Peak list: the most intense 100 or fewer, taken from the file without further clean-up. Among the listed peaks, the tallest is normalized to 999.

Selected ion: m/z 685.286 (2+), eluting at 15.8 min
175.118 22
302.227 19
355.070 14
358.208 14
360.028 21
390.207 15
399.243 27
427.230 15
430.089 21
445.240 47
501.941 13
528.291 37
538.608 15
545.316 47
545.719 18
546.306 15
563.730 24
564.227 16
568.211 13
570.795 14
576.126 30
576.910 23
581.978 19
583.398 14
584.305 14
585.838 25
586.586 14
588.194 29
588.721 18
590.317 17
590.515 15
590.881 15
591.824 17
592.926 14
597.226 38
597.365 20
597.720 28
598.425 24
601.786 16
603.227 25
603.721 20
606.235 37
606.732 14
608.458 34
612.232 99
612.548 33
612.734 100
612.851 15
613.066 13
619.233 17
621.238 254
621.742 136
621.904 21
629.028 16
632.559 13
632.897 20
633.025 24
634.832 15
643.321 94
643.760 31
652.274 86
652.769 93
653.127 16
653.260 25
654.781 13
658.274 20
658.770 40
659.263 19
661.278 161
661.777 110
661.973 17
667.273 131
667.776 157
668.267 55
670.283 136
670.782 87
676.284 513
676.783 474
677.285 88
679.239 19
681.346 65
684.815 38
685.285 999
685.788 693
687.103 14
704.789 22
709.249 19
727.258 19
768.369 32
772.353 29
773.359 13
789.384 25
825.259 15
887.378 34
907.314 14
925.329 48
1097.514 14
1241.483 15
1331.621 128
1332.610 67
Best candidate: KRNEDEDSPNK + a calcium ion in place of two protons (+37.947 Da) (site open)
Certainty: fairly confident, 90%
Could also be: none
Species: Homo sapiens
Annotated peaks: y3+ (358.208), y4+ (445.240), y6+ (727.258), y10+ (1241.483), y10++ (621.238), b3+ (399.243), b4+ (528.291), b5+ (643.321), b6+ (772.353), b7+ (925.329), b10++ (612.232), y4-H2O+ (427.230), y6-H2O+ (709.249), y7-NH3+ (825.259), y10-NH3++ (612.734), b7-H2O+ (907.314), b10-H2O++ (603.227), b10-NH3++ (603.721), precursor-H2O++ (676.284), precursor++ (685.285), y10++ iso1 (621.742), precursor-H2O++ iso1 (676.783), precursor-H2O++ iso2 (677.285), precursor++ iso1 (685.788), b6+ iso1 (773.359)

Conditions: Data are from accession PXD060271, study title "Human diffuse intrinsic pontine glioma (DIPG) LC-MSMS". The sample derives from Homo sapiens. Sample conditions: material: cells; extract: anti-Flag immunoprecipitation. Enzyme: trypsin. These are HCD spectra acquired on Q Exactive HF.